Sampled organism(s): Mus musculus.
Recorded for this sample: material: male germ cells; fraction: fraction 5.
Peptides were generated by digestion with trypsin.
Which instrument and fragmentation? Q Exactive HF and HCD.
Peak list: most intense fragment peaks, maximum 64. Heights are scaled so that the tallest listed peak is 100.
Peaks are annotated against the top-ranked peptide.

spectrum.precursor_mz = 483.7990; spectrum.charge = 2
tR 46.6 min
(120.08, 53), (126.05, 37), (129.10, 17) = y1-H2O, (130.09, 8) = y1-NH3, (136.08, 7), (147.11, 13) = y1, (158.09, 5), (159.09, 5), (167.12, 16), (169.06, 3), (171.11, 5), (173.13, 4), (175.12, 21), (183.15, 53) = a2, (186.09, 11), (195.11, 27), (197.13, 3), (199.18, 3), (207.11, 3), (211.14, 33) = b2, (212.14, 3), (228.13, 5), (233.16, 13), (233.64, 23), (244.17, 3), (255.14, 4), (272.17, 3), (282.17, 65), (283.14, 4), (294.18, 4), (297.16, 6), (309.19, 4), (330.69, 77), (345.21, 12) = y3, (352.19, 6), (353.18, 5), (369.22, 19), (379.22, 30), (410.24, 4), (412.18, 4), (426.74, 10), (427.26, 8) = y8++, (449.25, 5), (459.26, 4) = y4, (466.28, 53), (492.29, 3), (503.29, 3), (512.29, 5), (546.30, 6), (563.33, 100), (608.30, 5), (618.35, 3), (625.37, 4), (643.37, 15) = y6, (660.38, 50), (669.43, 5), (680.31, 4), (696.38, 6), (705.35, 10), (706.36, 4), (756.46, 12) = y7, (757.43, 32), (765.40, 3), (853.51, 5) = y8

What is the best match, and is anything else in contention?
1. LPLALNPTK | 99%

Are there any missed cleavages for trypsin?
Count: 0.